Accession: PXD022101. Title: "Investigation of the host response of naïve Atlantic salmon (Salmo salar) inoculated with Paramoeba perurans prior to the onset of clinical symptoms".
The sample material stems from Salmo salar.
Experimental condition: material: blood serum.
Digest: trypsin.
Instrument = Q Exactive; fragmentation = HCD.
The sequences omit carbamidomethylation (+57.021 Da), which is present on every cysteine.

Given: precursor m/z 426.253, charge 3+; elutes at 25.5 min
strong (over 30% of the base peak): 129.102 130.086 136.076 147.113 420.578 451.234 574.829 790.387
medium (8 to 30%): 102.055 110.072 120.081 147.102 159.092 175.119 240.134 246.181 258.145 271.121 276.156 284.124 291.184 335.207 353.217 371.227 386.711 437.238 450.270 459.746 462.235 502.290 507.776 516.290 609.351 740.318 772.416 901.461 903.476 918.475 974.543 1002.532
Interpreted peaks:
mz,ion
102.055,E immonium
129.102,y1-H2O
130.086,y1-NH3
136.076,Y immonium
147.113,y1
246.181,y2
386.711,b6-NH3(2+)
420.578,precursor-NH3(3+)
451.234,b7-NH3(2+)
459.746,b7(2+)
507.776,b8-NH3(2+)
516.290,b8(2+)
574.829,y9(2+)
609.351,b5-NH3
772.416,b6-NH3
901.461,b7-NH3
Putative peptide: KMRPLYELVK
Confidence: 0.90
Mods: none
Elemental formula: C59H101N15O14S
Theoretical neutral mass: 1275.7373 Da
Share of listed intensity explained: 64%
Bonds covered: 4 of 9
From protein: Complement component C7 (CO7, B5X0R1)
Position in protein: 417-426
Species: Salmo salar
Precursor neutral mass: 1275.737 Da
Order not shown by the fragments: M2-E7